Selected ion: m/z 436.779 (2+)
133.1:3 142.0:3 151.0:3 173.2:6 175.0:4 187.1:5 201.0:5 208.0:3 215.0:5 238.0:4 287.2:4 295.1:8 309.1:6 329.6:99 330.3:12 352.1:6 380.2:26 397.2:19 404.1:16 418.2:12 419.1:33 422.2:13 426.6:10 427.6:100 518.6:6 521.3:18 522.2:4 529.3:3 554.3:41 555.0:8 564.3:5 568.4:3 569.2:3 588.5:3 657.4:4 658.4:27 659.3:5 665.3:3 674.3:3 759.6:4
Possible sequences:
1) LTHVLTGK(+4) 99%
Modifications: a SILAC label on K8
Chemical formula: C39H65[2H]4N11O11
Theoretical neutral mass: 871.5429 Da
Matched intensity: 64%
Bond coverage: 7 of 7
Species: Homo sapiens
Precursor neutral mass: 871.543 Da
Fragment ions: p-H2O++ = 427.6, y6++ = 329.6, y6 = 658.4, y7++ = 380.2, y5 = 521.3, y4-H2O = 404.1, y4 = 422.2, b3 = 352.1, y3 = 309.1, b2 = 215.0, y6 M+1 = 659.3, b5 = 564.3, a2 = 187.1, y7 = 759.6, y5 M+1 = 522.2, b6 = 665.3, y1-H2O = 133.1, y1 = 151.0, y2 = 208.0

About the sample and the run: The sample under study is from Homo sapiens. Experimental condition: strain: Flp-In T-REx 293; material: cells; time: 3 h induction. Digest: trypsin. Run on LTQ Orbitrap Elite. Fragment m/z values are accurate only to about 0.5.